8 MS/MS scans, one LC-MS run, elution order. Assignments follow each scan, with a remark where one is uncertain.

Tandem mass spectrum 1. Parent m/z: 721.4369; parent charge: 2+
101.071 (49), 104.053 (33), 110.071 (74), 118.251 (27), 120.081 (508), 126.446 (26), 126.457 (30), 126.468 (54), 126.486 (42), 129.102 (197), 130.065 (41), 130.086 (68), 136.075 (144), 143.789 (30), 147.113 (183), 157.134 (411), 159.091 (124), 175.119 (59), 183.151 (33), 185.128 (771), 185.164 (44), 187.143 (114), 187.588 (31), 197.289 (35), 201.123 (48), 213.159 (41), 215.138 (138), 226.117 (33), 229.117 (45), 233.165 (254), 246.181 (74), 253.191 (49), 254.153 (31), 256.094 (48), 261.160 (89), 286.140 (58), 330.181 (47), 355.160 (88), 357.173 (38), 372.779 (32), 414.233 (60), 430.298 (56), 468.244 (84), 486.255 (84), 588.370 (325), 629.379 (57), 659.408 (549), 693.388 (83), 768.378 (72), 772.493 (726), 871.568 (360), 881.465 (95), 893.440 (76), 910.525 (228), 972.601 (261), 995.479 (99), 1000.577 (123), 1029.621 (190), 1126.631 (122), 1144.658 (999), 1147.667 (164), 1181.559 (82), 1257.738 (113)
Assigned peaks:
147.113 → y1+ +K
246.181 → y2+ +V
430.298 → y4+ +AL
588.370 → y6+ +GT
659.408 → y7+ +A
772.493 → y8+ +L
871.568 → y9+ +V
972.601 → y10+ +T
1029.621 → y11+ +G
1144.658 → y12+ +N(+0.98)
1257.738 → y13+ +L
629.379 → y13++
185.128 → b2+ +LA
129.102 → y1-H2O+
130.086 → y1-NH3+
157.134 → a2+
185.164 → internal-VL-CO
201.123 → internal-TV
213.159 → internal-VL
229.117 → internal-LN(+0.98)
286.140 → internal-LN(+0.98)G
Peptide call: LALN(+0.98)GTVLAGTALVK (probable, 90%)
Protein: 5',5'''-P-1,P-4-tetraphosphate phosphorylase 2 (SMACR_12879, A0A8S8ZGK1)
Observed mass: 1440.859 Da

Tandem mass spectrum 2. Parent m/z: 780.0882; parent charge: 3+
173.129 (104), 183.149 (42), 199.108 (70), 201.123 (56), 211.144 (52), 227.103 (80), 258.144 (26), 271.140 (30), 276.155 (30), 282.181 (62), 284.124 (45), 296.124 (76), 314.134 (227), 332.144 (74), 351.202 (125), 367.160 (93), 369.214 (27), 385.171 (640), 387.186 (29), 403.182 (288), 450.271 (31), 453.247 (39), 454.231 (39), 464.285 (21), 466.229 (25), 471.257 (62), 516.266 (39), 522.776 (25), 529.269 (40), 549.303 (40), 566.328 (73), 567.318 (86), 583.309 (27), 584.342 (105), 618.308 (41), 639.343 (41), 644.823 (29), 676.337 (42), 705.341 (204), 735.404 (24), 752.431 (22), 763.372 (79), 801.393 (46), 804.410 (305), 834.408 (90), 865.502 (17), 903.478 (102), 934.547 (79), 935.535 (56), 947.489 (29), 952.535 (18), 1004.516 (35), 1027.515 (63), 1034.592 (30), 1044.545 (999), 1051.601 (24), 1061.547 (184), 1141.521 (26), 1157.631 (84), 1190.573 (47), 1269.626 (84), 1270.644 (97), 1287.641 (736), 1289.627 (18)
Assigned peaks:
276.155 → y2+ +EK
618.308 → y5+ +NVE
705.341 → y6+ +S
804.410 → y7+ +V
903.478 → y8+ +V
1004.516 → y9+ +T
1061.547 → y10+ +G
1287.641 → y12+ +PE
201.123 → b2+ +TV
258.144 → b3+ +G
471.257 → b5+ +NV
584.342 → b6+ +L
952.535 → b10+
387.186 → y3-H2O+
1269.626 → y12-H2O+
453.247 → b5-H2O+
454.231 → b5-NH3+
566.328 → b6-H2O+
567.318 → b6-NH3+
1034.592 → b11-NH3+
173.129 → a2+
183.149 → internal-LP-CO
199.108 → internal-PE-CO
211.144 → internal-LP
227.103 → internal-PE
271.140 → internal-VGN
282.181 → internal-PLA
284.124 → internal-PEG
369.214 → internal-PLAS
385.171 → internal-PEGT
583.309 → internal-PEGTVV
Peptide call: TVGNVLPLASVPEGTVVSNVEEK (confident, 98%)
Protein: 60S ribosomal protein L2 (SMACR_08848, A0A8S8ZX45)
Observed mass: 2337.243 Da

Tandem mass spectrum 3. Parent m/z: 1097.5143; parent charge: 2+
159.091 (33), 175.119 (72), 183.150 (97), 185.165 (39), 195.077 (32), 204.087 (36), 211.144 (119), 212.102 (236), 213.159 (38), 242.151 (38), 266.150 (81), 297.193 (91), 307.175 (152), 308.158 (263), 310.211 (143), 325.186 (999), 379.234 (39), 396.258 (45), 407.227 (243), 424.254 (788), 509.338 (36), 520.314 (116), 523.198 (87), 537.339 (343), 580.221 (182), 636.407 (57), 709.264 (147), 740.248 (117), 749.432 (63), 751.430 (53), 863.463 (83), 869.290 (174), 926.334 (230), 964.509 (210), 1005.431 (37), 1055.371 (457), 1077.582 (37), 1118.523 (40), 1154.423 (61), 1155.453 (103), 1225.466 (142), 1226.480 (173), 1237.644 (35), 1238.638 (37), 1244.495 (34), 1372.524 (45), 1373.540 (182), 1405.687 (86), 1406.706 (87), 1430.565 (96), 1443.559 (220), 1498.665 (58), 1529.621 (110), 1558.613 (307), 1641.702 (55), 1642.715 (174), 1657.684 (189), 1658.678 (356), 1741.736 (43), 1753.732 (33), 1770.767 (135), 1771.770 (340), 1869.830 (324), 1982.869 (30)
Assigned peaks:
709.264 → y4+
869.290 → y5+ +C(+57.02)
1055.371 → y6+ +W
1154.423 → y7+ +V
1225.466 → y8+ +A
1372.524 → y9+ +F
1443.559 → y10+ +A
1558.613 → y11+ +D
1657.684 → y12+ +V
1770.767 → y13+ +I
1869.830 → y14+ +V
212.102 → b2+ +NP
325.186 → b3+ +I
424.254 → b4+ +V
537.339 → b5+ +I
636.407 → b6+ +V
751.430 → b7+ +D
1753.732 → y13-NH3+
195.077 → b2-NH3+
307.175 → b3-H2O+
308.158 → b3-NH3+
407.227 → b4-NH3+
520.314 → b5-NH3+
297.193 → a3+
396.258 → a4+
183.150 → internal-PI-CO
185.165 → internal-IV-CO
211.144 → internal-PI
213.159 → internal-IV
310.211 → internal-PIV
159.091 → Imm-W
1226.480 → y8+ isotope
1658.678 → y12+ isotope
Peptide call: NPIVIVDAFAVWC(+57.02)GPC(+305.07)K (probable, 85%)
Protein: Thioredoxin domain-containing protein (SMACR_04684, A0A8S8ZNI7)
Observed mass: 2193.014 Da

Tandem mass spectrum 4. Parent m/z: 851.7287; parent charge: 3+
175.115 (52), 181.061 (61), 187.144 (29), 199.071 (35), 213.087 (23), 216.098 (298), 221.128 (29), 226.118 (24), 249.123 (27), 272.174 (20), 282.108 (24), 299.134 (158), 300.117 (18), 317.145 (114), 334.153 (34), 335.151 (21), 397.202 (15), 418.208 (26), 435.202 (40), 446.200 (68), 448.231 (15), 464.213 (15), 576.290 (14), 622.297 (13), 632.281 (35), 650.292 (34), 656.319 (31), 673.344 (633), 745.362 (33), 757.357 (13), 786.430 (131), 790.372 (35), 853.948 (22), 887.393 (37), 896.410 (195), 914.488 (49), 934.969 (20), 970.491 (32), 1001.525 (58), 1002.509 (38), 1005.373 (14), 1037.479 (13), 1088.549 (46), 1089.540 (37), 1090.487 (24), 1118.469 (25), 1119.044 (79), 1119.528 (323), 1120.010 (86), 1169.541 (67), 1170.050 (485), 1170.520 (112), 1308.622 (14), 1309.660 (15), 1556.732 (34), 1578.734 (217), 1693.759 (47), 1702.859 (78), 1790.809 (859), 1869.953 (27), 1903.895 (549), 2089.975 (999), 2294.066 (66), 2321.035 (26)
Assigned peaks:
335.151 → y2+ +C(+57.02)R
448.231 → y3+ +L
576.290 → y4+ +Q
673.344 → y5+ +P
786.430 → y6+ +L
914.488 → y7+ +Q
1001.525 → y8+ +S
1088.549 → y9+ +S
1308.622 → y11+ +GY
1556.732 → y13+ +TF
1693.759 → y14+ +D(+21.98)
1790.809 → y15+ +P
1903.895 → y16+ +L
2089.975 → y17+ +W
1169.541 → y19++ +TF
216.098 → b2+ +SQ
317.145 → b3+ +T
464.213 → b4+ +F
650.292 → b5+ +W
656.319 → y5-NH3+
887.393 → y15-NH3++
2321.035 → y19-NH3+
199.071 → b2-NH3+
299.134 → b3-H2O+
300.117 → b3-NH3+
446.200 → b4-H2O+
632.281 → b5-H2O+
745.362 → b6-H2O+
622.297 → a5+
221.128 → internal-TF-CO
226.118 → internal-PQ
249.123 → internal-TF
334.153 → internal-FW
435.202 → internal-TFW
Peptide call: SQTFWLPDTFGYSSQLPQLC(+57.02)R + a sodium ion in place of a proton (+21.982 Da) (site open) (probable, 90%)
Protein: Alpha-mannosidase (SMACR_00353, A0A8S8ZHH8)
Observed mass: 2552.164 Da

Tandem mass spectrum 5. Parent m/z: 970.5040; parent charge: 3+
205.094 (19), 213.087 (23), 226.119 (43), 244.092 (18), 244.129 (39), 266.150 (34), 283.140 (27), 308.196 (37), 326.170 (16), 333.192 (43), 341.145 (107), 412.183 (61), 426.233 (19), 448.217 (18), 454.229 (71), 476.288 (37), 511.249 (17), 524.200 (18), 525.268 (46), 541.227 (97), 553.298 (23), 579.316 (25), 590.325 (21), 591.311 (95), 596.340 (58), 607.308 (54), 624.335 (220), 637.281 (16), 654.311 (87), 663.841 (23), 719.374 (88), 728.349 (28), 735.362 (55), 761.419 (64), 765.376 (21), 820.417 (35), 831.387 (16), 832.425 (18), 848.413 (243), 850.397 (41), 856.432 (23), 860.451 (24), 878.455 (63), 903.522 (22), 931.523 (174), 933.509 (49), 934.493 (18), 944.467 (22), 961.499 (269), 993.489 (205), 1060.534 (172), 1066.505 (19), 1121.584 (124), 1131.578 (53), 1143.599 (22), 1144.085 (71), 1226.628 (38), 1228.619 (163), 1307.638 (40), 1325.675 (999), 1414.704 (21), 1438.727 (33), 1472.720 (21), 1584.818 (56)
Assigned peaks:
205.094 → y1+ +W
333.192 → y2+ +K
448.217 → y3+ +D
735.362 → y6+ +SSI
850.397 → y7+ +D
1060.534 → y9+ +PI
1131.578 → y10+ +A
1228.619 → y11+ +P
1325.675 → y12+ +P
1143.599 → y21++
511.249 → b5+
624.335 → b6+ +L
931.523 → b9+ +PPL
1584.818 → b15+
1307.638 → y12-H2O+
607.308 → b6-NH3+
596.340 → a6+
213.087 → internal-PD
244.092 → internal-DQ
244.129 → internal-DK
266.150 → internal-PPA
283.140 → internal-PAN
308.196 → internal-LPP
326.170 → internal-PID
341.145 → internal-PDQ
412.183 → internal-APDQ
454.229 → internal-PDQL
476.288 → internal-PPLPA
541.227 → internal-PANEE
590.325 → internal-PPLPAN
591.311 → internal-PPAPID
654.311 → internal-PANEEL
Peptide call: VAPDQLPPLPANEELPPAPIDSSIDKW (probable, 90%)
Protein: Inorganic pyrophosphatase (SMACR_00229, A0A8S9A903)
Observed mass: 2908.490 Da

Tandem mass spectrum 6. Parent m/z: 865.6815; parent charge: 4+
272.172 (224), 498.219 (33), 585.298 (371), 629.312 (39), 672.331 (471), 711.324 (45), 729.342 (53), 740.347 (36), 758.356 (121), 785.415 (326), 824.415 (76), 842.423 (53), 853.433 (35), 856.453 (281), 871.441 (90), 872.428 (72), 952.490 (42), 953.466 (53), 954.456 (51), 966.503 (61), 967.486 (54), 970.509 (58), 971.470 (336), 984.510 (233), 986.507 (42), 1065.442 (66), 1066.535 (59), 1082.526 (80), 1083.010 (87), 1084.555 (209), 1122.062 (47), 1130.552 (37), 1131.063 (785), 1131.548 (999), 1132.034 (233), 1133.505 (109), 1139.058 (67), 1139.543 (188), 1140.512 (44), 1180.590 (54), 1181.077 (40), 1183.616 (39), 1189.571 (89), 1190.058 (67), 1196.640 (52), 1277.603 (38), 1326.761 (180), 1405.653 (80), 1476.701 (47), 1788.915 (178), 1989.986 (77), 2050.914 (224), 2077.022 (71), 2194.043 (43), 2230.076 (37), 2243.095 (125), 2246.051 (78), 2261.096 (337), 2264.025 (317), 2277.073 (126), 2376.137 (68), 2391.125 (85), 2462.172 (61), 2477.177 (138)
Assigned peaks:
272.172 → y2+ +PR
585.298 → y5+ +PSE
672.331 → y6+ +S
785.415 → y7+ +I
856.453 → y8+ +A
984.510 → y9+ +Q
2277.073 → y22+
2376.137 → y23+ +V
729.342 → b7+
842.423 → b8+ +I
971.470 → b9+ +E
1084.555 → b10+ +L
1183.616 → b11+ +V
2264.025 → b22+
966.503 → y9-H2O+
967.486 → y9-NH3+
711.324 → b7-H2O+
824.415 → b8-H2O+
953.466 → b9-H2O+
1066.535 → b10-H2O+
629.312 → internal-PTSETI
Peptide call: VNPTSETIELVPSSSNPSSIADLVQAISPSEPR with a potassium ion in place of a proton (+37.956 Da); the site is not settled (possible, 40%)
Observed mass: 3458.697 Da

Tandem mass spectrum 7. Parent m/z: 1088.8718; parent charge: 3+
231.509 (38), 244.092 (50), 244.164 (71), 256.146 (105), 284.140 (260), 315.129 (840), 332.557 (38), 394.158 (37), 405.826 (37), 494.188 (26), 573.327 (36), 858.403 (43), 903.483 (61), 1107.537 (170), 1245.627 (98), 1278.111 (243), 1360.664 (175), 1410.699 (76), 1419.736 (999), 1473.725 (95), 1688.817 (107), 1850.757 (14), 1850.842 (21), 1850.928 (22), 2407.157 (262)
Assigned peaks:
244.164 → y2+ +PK
903.483 → y7+
1245.627 → y10+ +LND
1360.664 → y11+ +D
1473.725 → y12+ +L
1850.928 → y15+ +YTL
2407.157 → y20+
315.129 → b3+ +ADQ
858.403 → b7+
1410.699 → y23-NH3++
244.092 → internal-DQ
284.140 → internal-PW
394.158 → internal-EYT
Peptide call: ADQIPWFGLEQEYTLLDLNDRPYGWPK (probable, 90%)
Protein: Glutamine synthetase (SMACR_06609, A0A8S8ZPY6)
Observed mass: 3263.594 Da

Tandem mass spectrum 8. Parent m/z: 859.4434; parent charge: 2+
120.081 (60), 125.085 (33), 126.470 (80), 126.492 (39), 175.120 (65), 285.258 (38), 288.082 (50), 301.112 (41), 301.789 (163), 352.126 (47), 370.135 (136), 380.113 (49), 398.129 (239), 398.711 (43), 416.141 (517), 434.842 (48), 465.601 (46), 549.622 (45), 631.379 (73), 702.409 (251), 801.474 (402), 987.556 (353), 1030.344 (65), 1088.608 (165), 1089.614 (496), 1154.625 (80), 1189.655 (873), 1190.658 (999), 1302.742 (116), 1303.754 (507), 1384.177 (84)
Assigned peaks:
175.120 → y1+ +R
631.379 → y5+
702.409 → y6+ +A
801.474 → y7+ +V
987.556 → y8+ +W
1088.608 → y9+ +T
1189.655 → y10+ +T
1302.742 → y11+ +I
288.082 → b3+ +N(+0.98)GD
416.141 → b5+ +GA
398.129 → b5-H2O+
301.112 → internal-GDGA
1190.658 → y10+ isotope
Peptide call: N(+0.98)GDGAITTWVAELLTR (probable, 90%)
Protein: Non-repetitive nucleoporin (SMACR_01145, A0A8S8ZP08)
Observed mass: 1716.872 Da

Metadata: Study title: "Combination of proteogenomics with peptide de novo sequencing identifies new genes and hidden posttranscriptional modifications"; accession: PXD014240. Material from Sordaria macrospora was analysed. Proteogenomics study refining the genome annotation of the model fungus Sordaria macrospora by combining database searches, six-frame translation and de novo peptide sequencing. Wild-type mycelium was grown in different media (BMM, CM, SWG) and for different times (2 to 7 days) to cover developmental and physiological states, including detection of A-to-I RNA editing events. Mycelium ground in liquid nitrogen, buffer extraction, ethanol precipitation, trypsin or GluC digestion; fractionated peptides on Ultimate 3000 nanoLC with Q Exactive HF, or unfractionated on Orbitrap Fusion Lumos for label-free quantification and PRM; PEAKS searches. Recorded for this sample: strain: R19027 (wild type); genotype: wild type; genome: PRJNA391581; material: mycelium; time: 7 days; medium: BMM liquid medium; method: trypsin digestion, pH 8. Digestion of the proteins employed trypsin.